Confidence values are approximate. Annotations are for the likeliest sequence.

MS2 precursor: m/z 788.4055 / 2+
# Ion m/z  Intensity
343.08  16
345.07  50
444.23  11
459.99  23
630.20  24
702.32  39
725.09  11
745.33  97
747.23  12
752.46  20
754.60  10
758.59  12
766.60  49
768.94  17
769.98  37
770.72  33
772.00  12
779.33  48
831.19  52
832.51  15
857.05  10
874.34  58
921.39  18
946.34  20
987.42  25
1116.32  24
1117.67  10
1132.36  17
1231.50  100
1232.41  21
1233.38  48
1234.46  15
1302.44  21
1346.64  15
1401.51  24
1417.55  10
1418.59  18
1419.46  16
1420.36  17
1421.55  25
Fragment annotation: 702.32 = y4+; 987.42 = y6+; 1231.50 = y8+; 345.07 = b1+; 459.99 = b2+; 874.34 = b5+; 779.33 = p-H2O++; 1232.41 = y8+ 13C
Ranked matches:
* [TMT6plex]-DDEERERRK[GG] - 0.95
Mods: a TMT 6/10/11-plex tag on the N-terminus and a diglycine remnant of ubiquitin on K9; Calculated mass: 1574.7964 Da; Explained intensity: 33%; Measured neutral mass: 1574.796 Da

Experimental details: The analysed material came from Saccharomyces cerevisiae. Sample conditions: run type: fraction series; method: TMT 2-plex, multinotch SPS-MS3, Orbitrap Fusion; fraction: fraction 8. Expect fragment mass errors of up to 0.5 m/z.